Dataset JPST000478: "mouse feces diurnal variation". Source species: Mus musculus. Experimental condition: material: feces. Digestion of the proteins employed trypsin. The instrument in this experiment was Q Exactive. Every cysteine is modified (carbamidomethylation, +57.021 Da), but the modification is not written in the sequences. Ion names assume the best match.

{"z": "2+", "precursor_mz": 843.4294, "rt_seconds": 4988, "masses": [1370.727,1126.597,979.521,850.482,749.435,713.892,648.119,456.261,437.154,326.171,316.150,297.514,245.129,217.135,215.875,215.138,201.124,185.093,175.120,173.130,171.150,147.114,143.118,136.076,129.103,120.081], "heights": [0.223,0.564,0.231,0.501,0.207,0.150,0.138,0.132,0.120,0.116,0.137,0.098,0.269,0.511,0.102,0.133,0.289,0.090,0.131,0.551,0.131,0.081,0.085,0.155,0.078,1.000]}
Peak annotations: y1 +R at 175.120, y6 at 749.435, y7 +T at 850.482, y8 +E at 979.521, y9 +F at 1126.597, y11 +PF at 1370.727, b2 +SL at 201.124, b3 +D at 316.150, y4-NH3 at 456.261, a2 at 173.130, internal-PF-CO at 217.135, internal-PF at 245.129, internal-LDP at 326.171, immonium F at 120.081, immonium Y at 136.076
Likeliest peptide: SLDPFFETYINALR (near certain, 99%)
Modifications: none
Calculated monoisotopic mass: 1684.8461 Da
Bonds covered: 7 of 13
From protein: Keratin, type II cytoskeletal 4 (Krt4, P07744)
Residues: 192-205